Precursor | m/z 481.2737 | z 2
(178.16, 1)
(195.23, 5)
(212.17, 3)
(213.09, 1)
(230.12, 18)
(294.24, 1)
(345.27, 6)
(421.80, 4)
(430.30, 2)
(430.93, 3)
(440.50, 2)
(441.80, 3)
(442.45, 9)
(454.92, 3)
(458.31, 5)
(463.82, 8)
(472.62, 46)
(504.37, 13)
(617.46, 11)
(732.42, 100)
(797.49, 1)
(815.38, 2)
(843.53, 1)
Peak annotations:
294.24,y2
504.37,y4
617.46,y5
732.42,y6
430.93,y7^2
230.12,b2
345.27,b3
458.31,b4
815.38,b7
843.53,y7-NH3
421.80,y7-H2O^2
212.17,b2-H2O
797.49,b7-H2O
472.62,p-H2O^2
Peptide: TQDLPLFK [secure]
Modified residues: none
Monoisotopic mass: 960.5280 Da
Matched intensity: 86%
Bonds covered: 6 of 7
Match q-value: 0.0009
From protein: Phosphatidylinositol-specific phospholipase C X domain-containing protein (M408DRAFT_331671, A0A0C2X5Z1)
Position in protein: 33-40
Residues the ladder does not order: P5-L6

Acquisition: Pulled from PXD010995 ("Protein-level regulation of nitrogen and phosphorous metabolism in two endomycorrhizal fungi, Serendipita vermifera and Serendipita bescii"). The sample originates from Serendipita vermifera MAFF 305830. Experimental condition: method: 2D LC-MS/MS, LTQ Orbitrap. The proteins underwent trypsin digestion. Fragment tolerance: 0.5 m/z.